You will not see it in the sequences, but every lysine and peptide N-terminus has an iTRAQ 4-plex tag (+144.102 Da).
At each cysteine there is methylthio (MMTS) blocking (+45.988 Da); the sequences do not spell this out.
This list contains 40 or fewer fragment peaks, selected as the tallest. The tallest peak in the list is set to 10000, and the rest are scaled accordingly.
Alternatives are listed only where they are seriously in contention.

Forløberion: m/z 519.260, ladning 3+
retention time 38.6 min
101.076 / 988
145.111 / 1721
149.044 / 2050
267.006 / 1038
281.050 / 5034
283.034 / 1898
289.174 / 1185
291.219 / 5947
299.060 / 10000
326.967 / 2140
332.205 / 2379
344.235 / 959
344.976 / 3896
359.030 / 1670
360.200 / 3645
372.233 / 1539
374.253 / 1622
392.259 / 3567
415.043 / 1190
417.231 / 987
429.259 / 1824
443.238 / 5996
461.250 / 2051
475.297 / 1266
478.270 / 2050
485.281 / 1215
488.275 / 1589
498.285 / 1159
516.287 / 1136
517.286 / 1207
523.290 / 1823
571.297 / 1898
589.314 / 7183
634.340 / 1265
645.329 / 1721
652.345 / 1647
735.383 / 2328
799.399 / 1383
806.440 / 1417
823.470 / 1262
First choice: GSATQPAM(ox)EMTK (prob. 0.99)
Modifications: oxidation on M8
Monoisotopic mass: 1554.7625 Da
Share of listed intensity explained: 43%
Cleavages seen: 6 of 11
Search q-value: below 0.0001
From protein: 5-methyltetrahydropteroyltriglutamate--homocysteine methyltransferase (metE, B5ELU7)
Position in protein: 101-112
Taxon: Acidithiobacillus ferrooxidans
Order not shown by the fragments: G1-A3, P6-M8, E9-M10
Peak labels:
101.076 / 988 (?)
145.111 / 1721 (whole tag)
149.044 / 2050 (?)
267.006 / 1038 (?)
281.050 / 5034 (?)
283.034 / 1898 (?)
289.174 / 1185 (?)
291.219 / 5947 (y1)
299.060 / 10000 (?)
326.967 / 2140 (?)
332.205 / 2379 (a3)
344.235 / 959 (?)
344.976 / 3896 (?)
359.030 / 1670 (?)
360.200 / 3645 (b3)
372.233 / 1539 (?)
374.253 / 1622 (y2-18)
392.259 / 3567 (y2)
415.043 / 1190 (?)
417.231 / 987 (?)
429.259 / 1824 (?)
443.238 / 5996 (b4-18)
461.250 / 2051 (b4)
475.297 / 1266 (?)
478.270 / 2050 (?)
485.281 / 1215 (?)
488.275 / 1589 (?)
498.285 / 1159 (?)
516.287 / 1136 (?)
517.286 / 1207 (?)
523.290 / 1823 (?)
571.297 / 1898 (b5-18)
589.314 / 7183 (b5)
634.340 / 1265 (y4-18)
645.329 / 1721 (?)
652.345 / 1647 (y4)
735.383 / 2328 (y5-64)
799.399 / 1383 (?)
806.440 / 1417 (?)
823.470 / 1262 (?)

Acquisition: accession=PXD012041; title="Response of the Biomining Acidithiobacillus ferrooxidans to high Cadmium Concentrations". Sample origin: Acidithiobacillus ferrooxidans ATCC 53993. The study asks how the biomining acidophile Acidithiobacillus ferrooxidans ATCC 53993 copes with high cadmium concentrations. Cells grown without cadmium, cells adapted to 100 mM CdSO4 and cells given a 60 min shock in 75 mM CdSO4 were compared by iTRAQ 4-plex quantitative proteomics. The three labelled samples were pooled into one mix, which was injected three times as technical replicates. Conditions of this sample: strain: ATCC 53993; material: cells; itraq mix: control (114), adapted to 100 mM CdSO4 (115), 60 min shock in 75 mM CdSO4 (116). The proteins underwent trypsin digestion. Acquisition instrument: TripleTOF 5600.